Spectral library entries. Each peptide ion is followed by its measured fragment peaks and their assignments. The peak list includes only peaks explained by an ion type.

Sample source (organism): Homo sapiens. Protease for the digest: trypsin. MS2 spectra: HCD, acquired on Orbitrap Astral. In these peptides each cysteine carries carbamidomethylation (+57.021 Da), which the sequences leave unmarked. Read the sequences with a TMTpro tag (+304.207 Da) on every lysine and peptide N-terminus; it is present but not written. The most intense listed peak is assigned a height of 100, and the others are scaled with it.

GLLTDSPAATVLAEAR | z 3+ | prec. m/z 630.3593
112.087 10 imm(R-NH3)
141.102 27 PA-CO internal
158.092 14 y1-NH3+
169.097 47 PA internal
175.118 53 y1+
185.091 10 SP internal
246.155 44 y2+
280.166 14 y5++
305.213 13 intact tag
362.234 12 b1+
446.237 18 y4+
447.323 19 a2+
475.318 100 b2+
559.318 78 y5+
588.402 58 b3+
651.341 11 y13++
658.387 26 y6+
759.435 41 y7+
786.466 12 b5-H2O+
804.473 44 b5+
812.464 10 y8-H2O+
830.467 22 y8+
863.510 10 a6+
873.497 54 b6-H2O+
891.505 53 b6+
901.510 13 y9+
998.567 37 y10+
1200.618 13 y12+
Probability correct: 99%

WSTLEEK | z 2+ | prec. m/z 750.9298
159.091 18 imm(W)
305.213 21 intact tag
451.321 97 y1+
463.296 69 a1+
491.291 100 b1+
562.350 16 y2-H2O+
578.332 30 b2+
580.360 29 y2+
679.376 35 b3+
709.406 46 y3+
741.925 38 prec-H2O++
792.452 40 b4+
822.490 22 y4+
921.501 74 b5+
923.535 24 y5+
992.549 15 y6-H2O+
1010.567 30 y6+
1050.539 32 b6+
Probability correct: 99%

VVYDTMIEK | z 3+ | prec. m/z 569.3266
136.075 30 imm(Y)
279.096 11 YD internal
290.682 6 y2++
305.214 23 intact tag
376.286 6 a1+
378.166 10 VYD internal
404.282 59 b1+
451.318 47 y1+
475.362 7 a2+
503.350 32 b2+
580.364 100 y2+
666.415 21 b3+
693.448 37 y3+
781.444 81 b4+
824.478 6 y4+
864.480 36 b5-H2O+
882.488 37 b5+
1013.526 13 b6+
Probability correct: 99%

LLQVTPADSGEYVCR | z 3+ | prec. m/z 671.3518
112.087 6 imm(R-NH3)
136.076 15 imm(Y)
175.119 10 y1+
201.123 7 VT internal
228.135 5 QV internal
263.138 7 YV internal
284.123 13 PAD internal
305.213 8 intact tag
318.123 4 y2-NH3+
390.301 9 a1+
418.298 44 b1+
531.382 61 b2+
557.219 6 PADSGE internal
568.246 8 y10-H2O++
577.249 16 y10++
597.278 25 y4+
631.443 7 a3+
659.440 100 b3+
758.511 24 b4+
783.342 15 y6+
841.548 5 b5-H2O+
859.554 31 b5+
870.377 52 y7+
985.409 26 y8+
1056.446 31 y9+
1136.462 8 y10-NH3+
1153.495 90 y10+
1254.539 10 y11+
Probability correct: 99%

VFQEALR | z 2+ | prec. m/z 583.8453
120.080 20 imm(F)
158.092 13 y1-NH3+
175.118 100 y1+
271.175 15 y2-NH3+
305.217 22 intact tag
359.239 74 y3+
404.283 43 b1+
551.351 28 b2+
679.411 15 b3+
808.451 45 b4+
879.490 27 b5+
Probability correct: 95%

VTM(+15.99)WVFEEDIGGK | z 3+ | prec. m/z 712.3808
120.081 76 imm(F)
159.091 68 imm(W)
404.280 59 b1+
451.320 33 y1+
505.330 38 b2+
508.340 68 y2+
565.361 100 y3+
652.369 24 b3+
678.443 24 y4+
810.450 20 a4+
838.444 59 b4+
1084.582 31 b6+
Probability correct: 99%